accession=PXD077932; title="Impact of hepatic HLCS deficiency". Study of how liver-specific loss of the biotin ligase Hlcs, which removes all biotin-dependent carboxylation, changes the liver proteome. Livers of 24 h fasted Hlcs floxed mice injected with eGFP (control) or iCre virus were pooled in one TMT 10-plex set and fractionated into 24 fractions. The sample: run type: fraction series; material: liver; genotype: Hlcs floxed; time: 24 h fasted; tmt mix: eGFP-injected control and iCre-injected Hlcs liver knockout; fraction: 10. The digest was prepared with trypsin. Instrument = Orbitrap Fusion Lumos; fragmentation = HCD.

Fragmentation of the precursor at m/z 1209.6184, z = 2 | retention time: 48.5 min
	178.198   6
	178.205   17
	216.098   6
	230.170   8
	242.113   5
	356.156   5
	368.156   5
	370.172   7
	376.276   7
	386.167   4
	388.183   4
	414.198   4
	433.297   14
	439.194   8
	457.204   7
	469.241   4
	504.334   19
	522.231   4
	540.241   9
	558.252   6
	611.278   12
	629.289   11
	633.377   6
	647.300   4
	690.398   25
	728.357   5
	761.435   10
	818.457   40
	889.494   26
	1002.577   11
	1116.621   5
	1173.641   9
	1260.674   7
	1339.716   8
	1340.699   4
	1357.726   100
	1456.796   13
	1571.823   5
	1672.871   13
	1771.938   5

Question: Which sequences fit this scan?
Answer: SGASTATAVTDVPSGNLAGAGEAGK[TMT6plex] [confident]

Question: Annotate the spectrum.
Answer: 216.098: b3, 230.170: tag ion, 242.113: int PSG, 356.156: int PSGN, 376.276: y1, 386.167: b5-H2O, 433.297: y2, 457.204: b6-H2O, 469.241: int PSGNL, 504.334: y3, 558.252: b7-H2O, 629.289: b8-H2O, 633.377: y4, 647.300: b8, 690.398: y5, 728.357: b9-H2O, 761.435: y6, 818.457: y7, 889.494: y8, 1002.577: y9, 1116.621: y10, 1173.641: y11, 1260.674: y12, 1339.716: y13-H2O, 1340.699: y13-NH3, 1357.726: y13, 1456.796: y14, 1571.823: y15, 1672.871: y16, 1771.938: y17

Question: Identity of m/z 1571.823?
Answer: The peak at m/z 1571.823 is assigned to y15, which represents the last 15 residues (DVPSGNLAGAGEAGK), charge 1+.

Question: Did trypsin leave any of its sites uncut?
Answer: No site was missed.

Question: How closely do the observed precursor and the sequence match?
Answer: Referenced to the computed m/z of 1209.6191, the error is -0.6 ppm.